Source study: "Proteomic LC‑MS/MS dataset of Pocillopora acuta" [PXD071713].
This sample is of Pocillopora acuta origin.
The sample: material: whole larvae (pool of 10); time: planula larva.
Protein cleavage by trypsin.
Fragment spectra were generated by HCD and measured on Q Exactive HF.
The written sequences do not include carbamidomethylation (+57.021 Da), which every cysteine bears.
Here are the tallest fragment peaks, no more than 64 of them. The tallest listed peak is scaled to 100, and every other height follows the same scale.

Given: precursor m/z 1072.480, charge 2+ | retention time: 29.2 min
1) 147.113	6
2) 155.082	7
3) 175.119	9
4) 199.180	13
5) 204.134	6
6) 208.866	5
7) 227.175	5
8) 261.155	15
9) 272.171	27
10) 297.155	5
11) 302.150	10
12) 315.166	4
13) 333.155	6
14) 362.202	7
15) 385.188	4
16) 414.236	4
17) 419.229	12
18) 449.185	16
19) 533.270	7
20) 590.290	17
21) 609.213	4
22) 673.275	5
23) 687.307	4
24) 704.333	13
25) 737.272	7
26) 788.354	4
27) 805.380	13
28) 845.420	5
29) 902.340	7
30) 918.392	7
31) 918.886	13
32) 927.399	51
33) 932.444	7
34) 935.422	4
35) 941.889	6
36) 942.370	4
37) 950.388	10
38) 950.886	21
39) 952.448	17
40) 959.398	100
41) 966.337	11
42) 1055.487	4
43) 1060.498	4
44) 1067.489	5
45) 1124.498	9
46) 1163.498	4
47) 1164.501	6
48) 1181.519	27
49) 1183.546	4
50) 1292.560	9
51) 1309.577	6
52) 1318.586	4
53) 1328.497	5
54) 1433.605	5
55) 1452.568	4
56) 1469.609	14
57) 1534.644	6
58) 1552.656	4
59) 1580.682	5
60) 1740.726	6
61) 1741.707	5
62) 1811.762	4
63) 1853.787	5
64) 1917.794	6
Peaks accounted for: 147.11 -> y1, 155.08 -> internal PG, 199.18 -> a2, 204.13 -> y2, 227.18 -> b2, 261.16 -> y3, 302.15 -> internal PGF, 362.20 -> y4, 419.23 -> y5, 449.19 -> internal PGFM(+15.99), 533.27 -> y6, 590.29 -> y7, 609.21 -> internal PGFM(+15.99)C, 687.31 -> y8-NH3, 704.33 -> y8, 737.27 -> internal PGFM(+15.99)CQ, 788.35 -> y9-NH3, 805.38 -> y9, 927.40 -> y19-CH4SO++, 935.42 -> y10-NH3, 950.39 -> y19-H2O++, 950.89 -> y19-NH3++, 952.45 -> y10, 959.40 -> y19++, 1124.50 -> y12, 1163.50 -> y13-H2O, 1164.50 -> y13-NH3, 1181.52 -> y13, 1292.56 -> y14-NH3, 1309.58 -> y14, 1469.61 -> y15, 1552.66 -> y16-CH4SO, 1853.79 -> y19-CH4SO, 1917.79 -> y19
Sequence: IIPGFM(+15.99)CQGGDFTNGNGTGGK
Posterior probability: 0.98
PTMs: oxidation on M6; Formula: C90H138N26O31S2; Share of listed intensity explained: 71%; Bonds covered: 15 of 20; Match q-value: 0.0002; Observed mass: 2142.945 Da
Further peaks fit a co-eluting peptide: NAFACFDEEQSGQLQEDR (2+), giving 175.12 -> y1, 333.16 -> b3, 932.44 -> y8, 1060.50 -> y9, 1318.59 -> y11, 1580.68 -> y13, 1740.73 -> y14, 1811.76 -> y15